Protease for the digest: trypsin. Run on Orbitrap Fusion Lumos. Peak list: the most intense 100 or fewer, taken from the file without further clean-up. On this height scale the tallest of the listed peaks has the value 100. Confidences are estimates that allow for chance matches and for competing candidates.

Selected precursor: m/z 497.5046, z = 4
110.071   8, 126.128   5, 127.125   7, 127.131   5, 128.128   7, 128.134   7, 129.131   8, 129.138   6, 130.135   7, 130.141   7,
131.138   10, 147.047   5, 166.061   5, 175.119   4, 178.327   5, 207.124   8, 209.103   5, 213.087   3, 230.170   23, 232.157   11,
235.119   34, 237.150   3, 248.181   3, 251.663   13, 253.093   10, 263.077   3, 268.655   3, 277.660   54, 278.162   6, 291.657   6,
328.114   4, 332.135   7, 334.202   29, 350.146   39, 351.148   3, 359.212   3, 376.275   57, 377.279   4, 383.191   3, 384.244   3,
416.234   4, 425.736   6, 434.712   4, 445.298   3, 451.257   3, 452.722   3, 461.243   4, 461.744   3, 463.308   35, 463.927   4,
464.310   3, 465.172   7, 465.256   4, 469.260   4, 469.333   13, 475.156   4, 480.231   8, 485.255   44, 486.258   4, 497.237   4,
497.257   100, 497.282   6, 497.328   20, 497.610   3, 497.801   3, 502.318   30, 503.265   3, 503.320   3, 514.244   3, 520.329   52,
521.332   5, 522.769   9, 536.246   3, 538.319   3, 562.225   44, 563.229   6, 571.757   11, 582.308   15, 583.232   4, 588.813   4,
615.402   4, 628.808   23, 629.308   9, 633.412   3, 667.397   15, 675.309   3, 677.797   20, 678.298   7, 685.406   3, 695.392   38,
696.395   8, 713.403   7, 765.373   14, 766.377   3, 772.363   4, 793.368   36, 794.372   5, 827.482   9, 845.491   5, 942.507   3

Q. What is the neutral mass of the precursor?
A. 1985.989 Da, which is the difference m/z − 1.00728 multiplied by 4.

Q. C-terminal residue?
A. Lysine, i.e. K.

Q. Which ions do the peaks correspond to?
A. 376.275 y1 +K[TMT6plex], 463.308 y2 +S, 232.157 y2 2+, 520.329 y3 +G, 633.412 y4 +L, 845.491 y6 +PD, 359.212 b1 +[TMT6plex]-E, 416.234 b2 +G, 583.232 b3 +S[Phospho], 793.368 b5 +PI, 514.244 b7 2+ +PH, 571.757 b8 2+ +D, 677.797 b10 2+ +PD, 445.298 y2-H2O, 502.318 y3-H2O, 251.663 y3-H2O 2+, 615.402 y4-H2O, 827.482 y6-H2O, 942.507 y7-H2O, 588.813 y9-H2O 2+, 485.255 b3-H3PO4, 582.308 b4-H3PO4, 695.392 b5-H3PO4, 465.256 b7-H3PO4 2+, 522.769 b8-H3PO4 2+, 628.808 b10-H3PO4 2+, 765.373 a5, 207.124 int(PH-CO), 213.087 int(DP), 235.119 int(PH), 253.093 int(HD), 328.114 int(DPD), 350.146 int(PHD), 383.191 int(PDLG), 465.172 int(HDPD), 562.225 int(PHDPD), 675.309 int(PHDPDL), 110.071 imm(H), 230.170 tag ion, 126.128 reporter ion, 127.125 reporter ion, 127.131 reporter ion, 128.128 reporter ion, 128.134 reporter ion, 129.131 reporter ion, 129.138 reporter ion, 130.135 reporter ion, 130.141 reporter ion, 131.138 reporter ion, 351.148 int(PHD) isotope, 377.279 y1 isotope, 464.310 y2 isotope, 486.258 b3-H3PO4 isotope, 503.320 y3-H2O isotope, 521.332 y3 isotope, 563.229 int(PHDPD) isotope, 629.308 b10-H3PO4 2+ isotope, 678.298 b10 2+ isotope, 696.395 b5-H3PO4 isotope, 766.377 a5 isotope, 794.372 b5 isotope

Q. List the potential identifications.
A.
- [TMT6plex]-EGS[Phospho]PIPHDPDLGSK[TMT6plex] | very high

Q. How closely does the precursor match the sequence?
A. The mass error is +1.4 ppm, as the calculated m/z is 497.5039.

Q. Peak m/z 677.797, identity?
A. That peak, m/z 677.797, is b10 2+: the first 10 residues (EGSPIPHDPD), charge 2+.